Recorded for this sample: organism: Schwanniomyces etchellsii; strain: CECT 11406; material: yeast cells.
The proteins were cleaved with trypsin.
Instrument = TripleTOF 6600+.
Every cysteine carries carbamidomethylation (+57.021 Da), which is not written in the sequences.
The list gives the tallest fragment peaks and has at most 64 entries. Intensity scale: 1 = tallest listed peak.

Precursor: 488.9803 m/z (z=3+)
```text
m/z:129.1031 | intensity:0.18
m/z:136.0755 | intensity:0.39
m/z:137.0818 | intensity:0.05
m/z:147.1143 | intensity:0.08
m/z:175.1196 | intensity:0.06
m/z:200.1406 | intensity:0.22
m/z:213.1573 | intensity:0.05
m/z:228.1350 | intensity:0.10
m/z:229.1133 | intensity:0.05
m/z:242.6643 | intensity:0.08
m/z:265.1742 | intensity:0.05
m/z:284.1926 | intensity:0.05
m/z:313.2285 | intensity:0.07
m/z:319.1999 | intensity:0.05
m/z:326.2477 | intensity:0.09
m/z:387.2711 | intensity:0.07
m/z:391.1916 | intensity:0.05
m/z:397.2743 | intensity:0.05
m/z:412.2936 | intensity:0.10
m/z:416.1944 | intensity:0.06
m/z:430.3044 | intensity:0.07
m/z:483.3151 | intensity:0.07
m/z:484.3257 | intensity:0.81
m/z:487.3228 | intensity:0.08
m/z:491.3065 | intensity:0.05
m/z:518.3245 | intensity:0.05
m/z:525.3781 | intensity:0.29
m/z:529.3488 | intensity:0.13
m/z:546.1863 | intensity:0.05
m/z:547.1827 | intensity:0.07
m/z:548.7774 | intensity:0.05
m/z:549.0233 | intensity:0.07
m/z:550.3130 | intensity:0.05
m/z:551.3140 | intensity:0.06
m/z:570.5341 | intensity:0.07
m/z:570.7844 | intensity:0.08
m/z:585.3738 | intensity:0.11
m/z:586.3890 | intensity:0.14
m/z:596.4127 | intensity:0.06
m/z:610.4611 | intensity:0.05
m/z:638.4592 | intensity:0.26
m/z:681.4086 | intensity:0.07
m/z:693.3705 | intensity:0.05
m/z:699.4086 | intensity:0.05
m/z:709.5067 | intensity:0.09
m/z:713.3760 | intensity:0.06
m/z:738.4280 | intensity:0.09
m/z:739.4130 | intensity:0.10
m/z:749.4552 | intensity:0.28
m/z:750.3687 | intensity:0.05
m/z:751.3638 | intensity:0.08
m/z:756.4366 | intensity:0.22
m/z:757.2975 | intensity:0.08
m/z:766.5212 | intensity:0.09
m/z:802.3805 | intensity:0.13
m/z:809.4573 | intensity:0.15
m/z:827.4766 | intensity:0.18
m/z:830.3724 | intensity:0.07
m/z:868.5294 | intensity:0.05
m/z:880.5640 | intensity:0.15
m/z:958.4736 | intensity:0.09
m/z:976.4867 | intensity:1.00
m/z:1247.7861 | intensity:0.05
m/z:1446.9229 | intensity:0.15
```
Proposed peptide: AKLVIIAGNTPVLR
Probability correct: 0.99
Modifications: none
Monoisotopic mass: 1463.9188 Da
Mass error: +0.2 ppm
Precursor neutral mass: 1463.919 Da
Marked peaks:
- y(1) +R, 175.1196
- y(3) +VL, 387.2711
- y(4) +P, 484.3257
- y(4)++, 242.6643
- y(5) +T, 585.3738
- y(6) +N, 699.4086
- y(7) +G, 756.4366
- y(8) +A, 827.4766
- b(2) +AK, 200.1406
- b(3) +L, 313.2285
- b(4) +V, 412.2936
- b(5) +I, 525.3781
- b(6) +I, 638.4592
- b(7) +A, 709.5067
- b(8) +G, 766.5212
- b(9) +N, 880.5640
- b(10)++ +T, 491.3065
- y(6)-H2O, 681.4086
- y(7)-H2O, 738.4280
- y(7)-NH3, 739.4130
- y(8)-H2O, 809.4573
- y(10)-H2O++, 518.3245
- y(12)-H2O, 1247.7861
- internal LVI, 326.2477